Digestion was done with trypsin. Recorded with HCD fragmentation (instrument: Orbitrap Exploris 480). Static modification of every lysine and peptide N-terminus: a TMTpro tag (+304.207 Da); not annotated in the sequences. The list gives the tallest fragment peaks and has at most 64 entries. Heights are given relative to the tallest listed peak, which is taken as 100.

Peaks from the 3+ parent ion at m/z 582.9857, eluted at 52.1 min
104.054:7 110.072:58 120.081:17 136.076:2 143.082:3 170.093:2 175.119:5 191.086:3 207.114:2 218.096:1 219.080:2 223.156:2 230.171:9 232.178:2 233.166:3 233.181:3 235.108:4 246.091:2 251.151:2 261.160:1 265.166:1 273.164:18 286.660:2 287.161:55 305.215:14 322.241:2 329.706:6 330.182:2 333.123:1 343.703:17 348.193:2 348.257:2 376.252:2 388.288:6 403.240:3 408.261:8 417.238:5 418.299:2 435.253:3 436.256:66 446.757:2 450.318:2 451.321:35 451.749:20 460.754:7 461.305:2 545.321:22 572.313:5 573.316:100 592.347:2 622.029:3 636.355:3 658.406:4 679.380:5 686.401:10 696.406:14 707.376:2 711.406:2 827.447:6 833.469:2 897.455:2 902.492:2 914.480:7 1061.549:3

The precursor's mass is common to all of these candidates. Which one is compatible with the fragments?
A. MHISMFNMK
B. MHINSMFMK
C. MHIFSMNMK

Candidate C.

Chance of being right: 99%
Matched peaks: immonium M 104.054, immonium H 110.072, immonium F 120.081, int(SM-CO) 191.086, int(FS-CO) 207.114, int(MN-CO) 218.096, int(SM) 219.080, int(HI-CO) 223.156, int(IF-CO) 233.166, int(FS) 235.108, int(MN) 246.091, int(HI) 251.151, int(IF) 261.160, b2²⁺ 287.161, cleaved tag 305.215, int(IFS-H2O) 330.182, int(SMN) 333.123, b3²⁺ 343.703, int(IFS) 348.193, a1 408.261, b4²⁺ 417.238, b1 436.256, y1 451.321, b5-H2O²⁺ 451.749, b5²⁺ 460.754, a2 545.321, b2 573.316, a3 658.406, y3-NH3 679.380, b3 686.401, y3 696.406, y4 827.447, b4 833.469, y5-NH3 897.455, b5-H2O 902.492, y5 914.480, y6 1061.549